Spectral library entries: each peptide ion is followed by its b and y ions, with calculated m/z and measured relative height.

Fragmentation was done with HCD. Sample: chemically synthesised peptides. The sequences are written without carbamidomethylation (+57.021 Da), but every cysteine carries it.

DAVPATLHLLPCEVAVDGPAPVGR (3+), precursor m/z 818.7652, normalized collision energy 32
  m/z 175.119 | rel 0.05 | label y1
  m/z 187.071 | rel 0.35 | label b2
  m/z 232.140 | rel 0.05 | label y2
  m/z 286.140 | rel 0.14 | label b3
  m/z 298.679 | rel 0.03 | label y6++
  m/z 428.262 | rel 0.18 | label y4
  m/z 499.299 | rel 0.03 | label y5
  m/z 596.352 | rel 0.36 | label y6
  m/z 653.373 | rel 1.00 | label y7
  m/z 668.361 | rel 0.02 | label b7
  m/z 709.361 | rel 0.03 | label b13++
  m/z 712.354 | rel 0.03 | label y14++
  m/z 758.895 | rel 0.01 | label b14++
  m/z 768.400 | rel 0.59 | label y8
  m/z 805.420 | rel 0.05 | label b8
  m/z 867.468 | rel 0.28 | label y9
  m/z 893.967 | rel 0.03 | label y17++
  m/z 918.504 | rel 0.10 | label b9
  m/z 938.505 | rel 0.32 | label y10
  m/z 1031.588 | rel 0.25 | label b10
  m/z 1037.574 | rel 0.07 | label y11
  m/z 1085.078 | rel 0.10 | label y21++
  m/z 1166.616 | rel 0.03 | label y12
  m/z 1326.647 | rel 0.02 | label y13
  m/z 1417.714 | rel 0.06 | label b13
  m/z 1423.700 | rel 0.22 | label y14
  m/z 1516.783 | rel 0.05 | label b14
  m/z 1536.784 | rel 0.05 | label y15
  m/z 1587.820 | rel 0.02 | label b15
  m/z 1649.868 | rel 0.02 | label y16

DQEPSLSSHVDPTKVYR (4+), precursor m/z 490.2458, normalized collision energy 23
  m/z 175.119 | rel 0.01 | label y1
  m/z 244.093 | rel 0.30 | label b2
  m/z 283.176 | rel 0.01 | label y4++
  m/z 372.205 | rel 0.01 | label y9+++
  m/z 373.135 | rel 0.12 | label b3
  m/z 382.227 | rel 0.35 | label y6++
  m/z 401.216 | rel 0.01 | label y10+++
  m/z 430.226 | rel 0.02 | label y11+++
  m/z 437.251 | rel 0.02 | label y3
  m/z 439.740 | rel 0.02 | label y7++
  m/z 467.921 | rel 0.02 | label y12+++
  m/z 489.274 | rel 0.01 | label y8++
  m/z 496.932 | rel 0.03 | label y13+++
  m/z 529.283 | rel 1.00 | label y14+++
  m/z 557.804 | rel 0.02 | label y9++
  m/z 565.346 | rel 0.01 | label y4
  m/z 572.297 | rel 0.10 | label y15+++
  m/z 598.265 | rel 0.01 | label b11++
  m/z 601.320 | rel 0.03 | label y10++
  m/z 644.836 | rel 0.08 | label y11++
  m/z 701.378 | rel 0.04 | label y12++
  m/z 744.894 | rel 0.07 | label y13++
  m/z 763.446 | rel 0.02 | label y6
  m/z 878.473 | rel 0.01 | label y7

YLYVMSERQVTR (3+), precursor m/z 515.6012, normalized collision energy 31
  m/z 175.119 | rel 0.03 | label y1
  m/z 276.167 | rel 0.01 | label y2
  m/z 277.155 | rel 0.08 | label b2
  m/z 330.201 | rel 0.03 | label y5++
  m/z 375.235 | rel 0.01 | label y3
  m/z 394.722 | rel 0.01 | label y6++
  m/z 438.238 | rel 0.02 | label y7++
  m/z 440.218 | rel 0.01 | label b3
  m/z 503.294 | rel 0.01 | label y4
  m/z 503.759 | rel 0.11 | label y8++
  m/z 553.293 | rel 0.20 | label y9++
  m/z 634.824 | rel 1.00 | label y10++
  m/z 635.318 | rel 0.60 | label b10++
  m/z 659.395 | rel 0.01 | label y5
  m/z 691.366 | rel 0.17 | label y11++

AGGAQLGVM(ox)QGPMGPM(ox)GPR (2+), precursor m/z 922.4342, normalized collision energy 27
  m/z 129.066 | rel 0.03 | label b2
  m/z 186.087 | rel 0.06 | label b3
  m/z 257.124 | rel 0.21 | label b4
  m/z 272.172 | rel 0.07 | label y2
  m/z 329.193 | rel 0.20 | label y3
  m/z 385.183 | rel 0.29 | label b5
  m/z 498.267 | rel 0.40 | label b6
  m/z 555.289 | rel 0.17 | label b7
  m/z 573.281 | rel 0.21 | label y5
  m/z 595.759 | rel 0.03 | label y11++
  m/z 630.303 | rel 0.51 | label y6
  m/z 654.357 | rel 0.30 | label b8
  m/z 673.804 | rel 0.03 | label y13++
  m/z 730.346 | rel 0.31 | label y14++
  m/z 761.343 | rel 0.03 | label y7
  m/z 794.376 | rel 0.25 | label y15++
  m/z 801.392 | rel 0.19 | label b9
  m/z 829.894 | rel 0.04 | label y16++
  m/z 858.396 | rel 0.67 | label y8
  m/z 858.405 | rel 0.67 | label y17++
  m/z 886.916 | rel 0.03 | label y18++
  m/z 915.418 | rel 0.82 | label y9
  m/z 929.451 | rel 0.20 | label b10
  m/z 986.472 | rel 0.12 | label b11
  m/z 1043.476 | rel 0.39 | label y10
  m/z 1190.511 | rel 0.72 | label y11
  m/z 1214.566 | rel 0.13 | label b13
  m/z 1271.587 | rel 0.05 | label b14
  m/z 1289.580 | rel 0.15 | label y12
  m/z 1346.601 | rel 1.00 | label y13
  m/z 1459.685 | rel 0.32 | label y14
  m/z 1515.675 | rel 0.04 | label b16

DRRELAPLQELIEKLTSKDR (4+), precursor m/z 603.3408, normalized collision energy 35
  m/z 169.096 | rel 0.01 | label y4+++
  m/z 175.119 | rel 0.46 | label y1
  m/z 214.622 | rel 0.01 | label b3++
  m/z 253.140 | rel 0.01 | label y4++
  m/z 272.135 | rel 0.01 | label b2
  m/z 279.143 | rel 0.07 | label b4++
  m/z 290.146 | rel 0.05 | label y2
  m/z 303.664 | rel 0.10 | label y5++
  m/z 335.685 | rel 0.03 | label b5++
  m/z 360.206 | rel 0.21 | label y6++
  m/z 360.537 | rel 0.05 | label b9+++
  m/z 371.204 | rel 0.10 | label b6++
  m/z 403.551 | rel 0.08 | label b10+++
  m/z 418.241 | rel 0.08 | label y3
  m/z 419.730 | rel 0.03 | label b7++
  m/z 424.253 | rel 0.25 | label y7++
  m/z 428.236 | rel 0.01 | label b3
  m/z 441.246 | rel 0.02 | label b11+++
  m/z 476.272 | rel 0.15 | label b8++
  m/z 478.940 | rel 0.01 | label b12+++
  m/z 487.275 | rel 0.01 | label y12+++
  m/z 488.775 | rel 0.12 | label y8++
  m/z 505.273 | rel 0.32 | label y4
  m/z 540.301 | rel 0.23 | label b9++
  m/z 545.317 | rel 0.07 | label y9++
  m/z 557.321 | rel 0.04 | label y14+++
  m/z 601.859 | rel 0.08 | label y10++
  m/z 602.348 | rel 0.38 | label b15+++
  m/z 604.823 | rel 1.00 | label b10++
  m/z 606.321 | rel 0.87 | label y5
  m/z 636.030 | rel 0.07 | label b16+++
  m/z 661.365 | rel 0.71 | label b11++
  m/z 666.380 | rel 0.03 | label y11++
  m/z 707.739 | rel 0.04 | label b18+++
  m/z 717.907 | rel 0.39 | label b12++
  m/z 719.405 | rel 0.47 | label y6
  m/z 730.409 | rel 0.03 | label y12++
  m/z 741.400 | rel 0.02 | label b6
  m/z 746.081 | rel 0.09 | label b19+++
  m/z 782.428 | rel 0.51 | label b13++
  m/z 835.478 | rel 0.04 | label y14++
  m/z 846.476 | rel 0.22 | label b14++
  m/z 847.500 | rel 0.19 | label y7
  m/z 903.018 | rel 0.01 | label b15++
  m/z 976.542 | rel 0.09 | label y8
  m/z 1089.626 | rel 0.03 | label y9